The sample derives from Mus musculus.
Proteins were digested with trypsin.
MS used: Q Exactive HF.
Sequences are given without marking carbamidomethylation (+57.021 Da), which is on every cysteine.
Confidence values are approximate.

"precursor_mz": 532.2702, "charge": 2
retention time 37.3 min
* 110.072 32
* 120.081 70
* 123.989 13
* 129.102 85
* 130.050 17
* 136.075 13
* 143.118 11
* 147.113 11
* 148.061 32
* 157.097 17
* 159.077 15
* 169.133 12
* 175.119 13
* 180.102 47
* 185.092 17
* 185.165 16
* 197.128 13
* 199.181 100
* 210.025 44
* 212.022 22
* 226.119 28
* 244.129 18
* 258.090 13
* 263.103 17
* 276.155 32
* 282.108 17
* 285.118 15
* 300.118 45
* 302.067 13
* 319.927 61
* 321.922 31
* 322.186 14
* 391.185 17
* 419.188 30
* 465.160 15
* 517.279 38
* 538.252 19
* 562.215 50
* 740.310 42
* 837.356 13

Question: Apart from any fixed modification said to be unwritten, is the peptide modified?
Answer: No modifications to list.

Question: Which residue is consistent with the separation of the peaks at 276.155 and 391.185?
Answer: The separation is 115.030, consistent with aspartate (D) at residue mass 115.027.

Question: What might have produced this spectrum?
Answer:
  LLPSDFDKE (99%)

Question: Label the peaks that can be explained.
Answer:
Imm-F 120.081
y1-H2O 130.050
y1 148.061
a2 199.181
y2 276.155
internal PSD-H2O 282.108
internal PSD 300.118
y3 391.185
y7 2+ 419.188
internal SDFD 465.160
y4 538.252
internal PSDFD 562.215
y6 740.310
y7 837.356